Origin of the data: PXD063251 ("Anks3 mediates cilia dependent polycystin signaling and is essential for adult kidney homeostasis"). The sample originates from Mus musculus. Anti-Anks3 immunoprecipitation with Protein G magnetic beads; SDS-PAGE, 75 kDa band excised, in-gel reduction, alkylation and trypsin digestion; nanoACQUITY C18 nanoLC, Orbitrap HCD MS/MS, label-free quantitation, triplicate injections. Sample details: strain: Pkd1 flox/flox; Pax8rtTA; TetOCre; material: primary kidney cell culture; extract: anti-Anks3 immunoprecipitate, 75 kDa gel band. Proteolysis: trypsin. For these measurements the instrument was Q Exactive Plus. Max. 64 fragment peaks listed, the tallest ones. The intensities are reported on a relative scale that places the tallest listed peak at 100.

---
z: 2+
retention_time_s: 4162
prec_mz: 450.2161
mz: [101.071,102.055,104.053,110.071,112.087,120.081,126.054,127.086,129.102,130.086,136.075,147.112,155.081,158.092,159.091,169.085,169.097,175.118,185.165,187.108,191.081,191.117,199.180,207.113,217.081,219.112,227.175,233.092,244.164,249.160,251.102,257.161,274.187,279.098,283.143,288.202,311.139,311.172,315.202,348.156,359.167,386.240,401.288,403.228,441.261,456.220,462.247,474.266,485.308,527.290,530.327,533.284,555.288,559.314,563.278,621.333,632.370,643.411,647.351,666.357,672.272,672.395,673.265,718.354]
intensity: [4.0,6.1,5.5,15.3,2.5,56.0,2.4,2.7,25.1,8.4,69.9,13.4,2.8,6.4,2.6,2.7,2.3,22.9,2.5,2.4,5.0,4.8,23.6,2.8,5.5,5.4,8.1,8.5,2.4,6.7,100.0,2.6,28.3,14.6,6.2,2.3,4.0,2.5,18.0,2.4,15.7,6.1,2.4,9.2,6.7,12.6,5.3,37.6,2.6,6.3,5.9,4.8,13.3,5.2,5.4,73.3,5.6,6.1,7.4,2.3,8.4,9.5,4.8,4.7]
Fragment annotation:
175.118  y1 +R
274.187  y2 +V
403.228  y3 +E
474.266  y4 +A
621.333  y5 +F
311.172  y5++
279.098  b2 +DY
158.092  y1-NH3
257.161  y2-NH3
251.102  a2
191.117  FA-CO internal
219.112  FA internal
283.143  YF-CO internal
311.139  YF internal
348.156  FAE internal
102.055  Imm-E
112.087  Imm-R-NH3
120.081  Imm-F
136.075  Imm-Y
Likeliest peptide: DYFAEVR
Posterior probability: 98%
Elemental formula: C41H58N10O13; Share of listed intensity explained: 59%; Cleavages seen: 5 of 6; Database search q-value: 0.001; Source protein: Transcription factor 7-like 1 (Tcf7l1, Q9Z1J1); Residues: 97-103; Protein's organism: Mus musculus
Probably co-isolated: RSDPVYFVAPAK, charge 3, m/z 450.58; its peaks: y1 147.112, y3 315.202, b3 359.167, y4 386.240, b4 456.220, y5 485.308, b5 555.288, y6 632.370, b6 718.354